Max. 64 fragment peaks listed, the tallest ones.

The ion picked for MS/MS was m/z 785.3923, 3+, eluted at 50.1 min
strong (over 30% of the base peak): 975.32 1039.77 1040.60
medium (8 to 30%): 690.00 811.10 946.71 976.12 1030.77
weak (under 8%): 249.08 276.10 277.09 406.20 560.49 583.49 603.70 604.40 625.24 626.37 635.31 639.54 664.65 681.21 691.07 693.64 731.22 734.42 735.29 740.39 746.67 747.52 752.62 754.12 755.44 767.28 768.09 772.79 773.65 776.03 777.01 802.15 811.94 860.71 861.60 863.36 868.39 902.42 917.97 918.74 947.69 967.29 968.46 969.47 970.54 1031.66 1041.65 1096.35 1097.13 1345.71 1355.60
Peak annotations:
y2 +TR 276.10
y11++ 603.70
y12++ +A 639.54
y13++ +T 690.00
y14++ +I 746.67
y15++ +E 811.10
y16++ +V 860.71
y17++ +D 917.97
y18++ +G 946.71
y19++ +G 975.32
y21++ +LE 1096.35
b2 +YL 277.09
b7 734.42
a2 249.08
y20++ or b20++ 1039.77
Call: YLEGGDVEITASYPAGAIRDTR
Chance of being right: 99%
Close rivals: none
Formula: C102H160N28O36
Monoisotopic mass: 2353.1550 Da
Cleavages seen: 12 of 21
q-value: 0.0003
Residues whose order the peaks leave open: S12-D20, T21-R22

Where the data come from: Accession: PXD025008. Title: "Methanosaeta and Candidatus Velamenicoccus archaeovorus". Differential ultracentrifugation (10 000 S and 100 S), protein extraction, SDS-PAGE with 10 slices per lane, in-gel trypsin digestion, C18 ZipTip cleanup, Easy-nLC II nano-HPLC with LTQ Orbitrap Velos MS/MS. The sample: run type: fraction series; organism: Methanosaeta and Candidatus Velamenicoccus archaeovorus (enrichment culture); material: cells; medium: methanogenic medium with limonene as carbon source; fraction: gel slice 10. Digestion enzyme: trypsin. These are CID spectra acquired on LTQ Orbitrap Velos. Fragment masses are of low resolution, good to about 0.5 m/z.